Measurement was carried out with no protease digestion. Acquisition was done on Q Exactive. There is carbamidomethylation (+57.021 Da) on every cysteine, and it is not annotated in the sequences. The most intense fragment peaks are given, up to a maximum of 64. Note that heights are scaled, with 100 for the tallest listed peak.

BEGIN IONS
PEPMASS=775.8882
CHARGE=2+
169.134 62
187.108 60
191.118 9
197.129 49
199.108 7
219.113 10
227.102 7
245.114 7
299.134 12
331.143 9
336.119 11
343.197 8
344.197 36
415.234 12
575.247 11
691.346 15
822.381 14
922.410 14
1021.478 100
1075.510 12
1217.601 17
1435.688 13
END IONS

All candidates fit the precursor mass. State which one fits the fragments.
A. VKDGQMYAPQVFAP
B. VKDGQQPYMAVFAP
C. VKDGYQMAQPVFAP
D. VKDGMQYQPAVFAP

C

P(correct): 99%
Annotation: 187.11 is y2 | 343.20 is b3 | 691.35 is b6 | 822.38 is b7 | 1021.48 is b9 | 1217.60 is b11 | 1435.69 is b13 | 415.23 is y4-H2O | 169.13 is PV-CO internal | 191.12 is FA-CO internal | 197.13 is PV internal | 219.11 is FA internal | 331.14 is QMA internal | 336.12 is DGY internal | 344.20 is PVF internal